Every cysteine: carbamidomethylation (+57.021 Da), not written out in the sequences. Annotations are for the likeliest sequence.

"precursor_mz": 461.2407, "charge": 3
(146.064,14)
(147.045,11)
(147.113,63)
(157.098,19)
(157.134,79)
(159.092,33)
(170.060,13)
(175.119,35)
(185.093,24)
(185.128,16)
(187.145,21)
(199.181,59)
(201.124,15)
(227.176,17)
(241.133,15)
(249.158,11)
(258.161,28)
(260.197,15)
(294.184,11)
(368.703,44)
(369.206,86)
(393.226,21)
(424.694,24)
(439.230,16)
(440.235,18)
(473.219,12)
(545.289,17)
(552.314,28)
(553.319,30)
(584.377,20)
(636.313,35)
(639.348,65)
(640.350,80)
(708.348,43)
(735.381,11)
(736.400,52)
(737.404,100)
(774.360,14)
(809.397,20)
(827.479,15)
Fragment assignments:
mz,ion
147.113,y1 +K
260.197,y2 +L
187.145,y3²⁺ +L
584.377,y6 +GGP
827.479,y8 +GW
159.092,imm(W)
Interpretation: M(ox)GNVHGWGGPLLK
Match confidence: very likely, 90%
PTMs: oxidation on M1
Precursor error: +2.2 ppm
Matched intensity: 13%
Cleavages seen: 5 of 12
Source protein: Alpha-N-acetylglucosaminidase (A0A8R2HRE7)
Residues: 205-217
Measured neutral mass: 1380.700 Da
Residues the ladder does not order: M1-H5, G6-W7, G8-P10

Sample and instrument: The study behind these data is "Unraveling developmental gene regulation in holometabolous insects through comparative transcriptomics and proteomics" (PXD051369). Taxonomy: Bombyx mori. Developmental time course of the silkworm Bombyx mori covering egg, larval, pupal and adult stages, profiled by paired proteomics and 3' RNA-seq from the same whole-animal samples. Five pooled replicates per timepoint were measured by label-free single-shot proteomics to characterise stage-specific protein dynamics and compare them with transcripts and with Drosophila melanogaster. Sample conditions: material: whole animal; time: pupa, day 3 post-pupation; stage: pupa. Protease used: trypsin. Spectra from Orbitrap Exploris 480, fragmentation method HCD.